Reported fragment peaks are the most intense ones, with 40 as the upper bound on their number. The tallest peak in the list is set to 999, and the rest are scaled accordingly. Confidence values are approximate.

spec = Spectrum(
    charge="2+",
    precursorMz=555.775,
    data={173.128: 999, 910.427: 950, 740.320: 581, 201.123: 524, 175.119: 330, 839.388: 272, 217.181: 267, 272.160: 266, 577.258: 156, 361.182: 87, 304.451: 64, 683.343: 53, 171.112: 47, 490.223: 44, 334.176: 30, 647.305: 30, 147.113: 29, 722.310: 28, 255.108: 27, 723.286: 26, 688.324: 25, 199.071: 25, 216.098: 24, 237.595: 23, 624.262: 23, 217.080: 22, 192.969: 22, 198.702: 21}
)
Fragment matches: 175.12 y_1 +R, 361.18 y_3 +AD, 490.22 y_4 +E, 577.26 y_5 +S, 740.32 y_6 +Y, 839.39 y_7 +V, 910.43 y_8 +A, 201.12 b_2 +TV, 272.16 b_3 +A, 722.31 y_6-18, 173.13 a_2, 171.11 VA internal, 199.07 SE-18 internal, 217.08 SE internal, 334.18 AVY internal
Matches: {"TVAVYSEADR": 0.99}
Formula: C47H75N13O18
Protein: Methylcrotonoyl-CoA carboxylase subunit alpha, mitochondrial (MCCC1, Q96RQ3)
Taxon: Homo sapiens
Residues the ladder does not order: T1-V2, A8-D9

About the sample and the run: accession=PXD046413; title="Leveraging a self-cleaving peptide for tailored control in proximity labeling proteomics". Organism of origin: Homo sapiens. Recorded for this sample: material: cells; extract: streptavidin pull-down of biotinylated proteins. Digested with trypsin. Instrument | Q Exactive HF. Processing: isotope clusters collapsed and converted to charge 1; other peaks left as measured.